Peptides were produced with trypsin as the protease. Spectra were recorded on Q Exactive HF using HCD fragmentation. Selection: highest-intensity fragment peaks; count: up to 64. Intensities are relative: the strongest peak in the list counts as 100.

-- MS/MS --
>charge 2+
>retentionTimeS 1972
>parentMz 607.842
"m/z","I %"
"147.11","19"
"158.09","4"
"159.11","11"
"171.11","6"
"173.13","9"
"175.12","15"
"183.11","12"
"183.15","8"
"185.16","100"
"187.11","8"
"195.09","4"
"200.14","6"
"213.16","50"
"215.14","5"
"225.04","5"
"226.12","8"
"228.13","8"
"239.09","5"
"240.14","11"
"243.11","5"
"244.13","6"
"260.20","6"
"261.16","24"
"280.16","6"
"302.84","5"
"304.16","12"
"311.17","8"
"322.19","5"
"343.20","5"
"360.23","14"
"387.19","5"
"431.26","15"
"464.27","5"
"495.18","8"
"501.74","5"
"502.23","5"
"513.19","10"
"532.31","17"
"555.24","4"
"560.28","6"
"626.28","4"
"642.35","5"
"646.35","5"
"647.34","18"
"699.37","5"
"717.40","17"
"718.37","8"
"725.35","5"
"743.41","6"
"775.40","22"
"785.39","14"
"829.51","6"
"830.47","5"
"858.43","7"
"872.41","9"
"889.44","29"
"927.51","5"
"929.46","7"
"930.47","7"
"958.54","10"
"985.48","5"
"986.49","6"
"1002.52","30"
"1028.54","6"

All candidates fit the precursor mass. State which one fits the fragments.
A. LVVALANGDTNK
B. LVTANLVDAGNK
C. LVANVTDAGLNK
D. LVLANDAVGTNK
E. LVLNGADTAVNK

Choose E, LVLNGADTAVNK.

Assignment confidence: 99%
Fragment ions: {"147.11": "y1", "171.11": "int(AV)", "185.16": "a2", "200.14": "int(LN-CO)", "213.16": "b2", "228.13": "int(LN)", "243.11": "int(NGA)", "244.13": "y2-NH3", "261.16": "y2", "343.20": "y3-NH3", "360.23": "y3", "387.19": "int(DTAV)", "431.26": "y4", "532.31": "y5", "647.34": "y6", "718.37": "y7", "775.40": "y8", "872.41": "y9-NH3", "889.44": "y9", "1002.52": "y10"}